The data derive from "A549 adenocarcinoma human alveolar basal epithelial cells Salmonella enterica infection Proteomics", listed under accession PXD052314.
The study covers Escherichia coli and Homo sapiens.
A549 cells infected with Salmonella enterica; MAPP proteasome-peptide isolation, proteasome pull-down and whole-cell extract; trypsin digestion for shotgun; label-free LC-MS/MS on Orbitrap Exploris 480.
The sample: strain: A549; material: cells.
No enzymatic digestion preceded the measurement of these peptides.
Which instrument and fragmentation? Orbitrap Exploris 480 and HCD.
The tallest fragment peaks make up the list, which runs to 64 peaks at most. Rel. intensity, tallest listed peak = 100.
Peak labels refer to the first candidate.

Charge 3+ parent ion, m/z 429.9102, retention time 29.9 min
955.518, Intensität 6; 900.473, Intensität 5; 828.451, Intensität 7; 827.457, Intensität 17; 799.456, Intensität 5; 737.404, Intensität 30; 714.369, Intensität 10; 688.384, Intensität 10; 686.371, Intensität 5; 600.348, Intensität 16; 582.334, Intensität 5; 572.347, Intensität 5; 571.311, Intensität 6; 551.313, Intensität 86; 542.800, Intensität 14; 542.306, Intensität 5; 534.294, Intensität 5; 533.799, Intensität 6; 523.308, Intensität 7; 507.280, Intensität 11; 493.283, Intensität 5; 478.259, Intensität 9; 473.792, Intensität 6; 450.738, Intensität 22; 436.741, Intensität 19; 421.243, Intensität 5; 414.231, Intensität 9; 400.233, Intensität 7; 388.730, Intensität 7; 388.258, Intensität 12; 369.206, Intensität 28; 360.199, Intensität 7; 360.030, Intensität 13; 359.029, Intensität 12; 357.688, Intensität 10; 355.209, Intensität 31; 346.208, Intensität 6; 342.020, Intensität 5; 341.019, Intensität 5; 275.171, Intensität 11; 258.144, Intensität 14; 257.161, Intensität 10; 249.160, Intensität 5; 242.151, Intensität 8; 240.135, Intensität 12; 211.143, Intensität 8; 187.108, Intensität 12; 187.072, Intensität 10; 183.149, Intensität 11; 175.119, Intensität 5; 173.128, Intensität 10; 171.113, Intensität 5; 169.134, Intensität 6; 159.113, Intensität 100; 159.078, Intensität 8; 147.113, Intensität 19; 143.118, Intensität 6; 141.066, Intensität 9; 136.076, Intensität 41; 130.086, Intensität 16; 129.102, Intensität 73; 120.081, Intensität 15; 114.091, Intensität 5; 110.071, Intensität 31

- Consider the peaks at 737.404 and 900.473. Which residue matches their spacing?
  The difference is 163.069, which corresponds to tyrosine (Y), residue mass 163.063.

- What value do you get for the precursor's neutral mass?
  Take the m/z, subtract 1.00728, multiply what remains by 3, and you get 1286.709 Da.

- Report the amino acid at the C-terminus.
  Lysine, written K.

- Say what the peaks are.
  147.113 → y1+
275.171 → y2+
388.258 → y3+
688.384 → y5+
187.108 → b2+
400.233 → b4+
257.161 → b5++
600.348 → b6+
737.404 → b7+
369.206 → b7++
900.473 → b8+
450.738 → b8++
507.280 → b9++
571.311 → b10++
129.102 → y1-H2O+
130.086 → y1-NH3+
258.144 → y2-NH3+
534.294 → y4-NH3+
542.306 → y9-H2O++
542.800 → y9-NH3++
582.334 → b6-H2O+
360.199 → b7-H2O++
159.113 → a2+
242.151 → internal LQ
110.071 → Imm-H
136.076 → Imm-Y

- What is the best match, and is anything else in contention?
  SVGRLSHYLQK
Confidence: confident, 99%

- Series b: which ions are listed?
  b2, b4, b5, b6, b7, b8, b9 and b10.

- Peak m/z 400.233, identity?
  Ion: b4+. m/z: 400.233. Corresponds to the first 4 residues (SVGR), charge 1+.

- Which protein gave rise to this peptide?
  CTP synthase 1 (CTPS1, P17812, Homo sapiens), residues 547 to 557.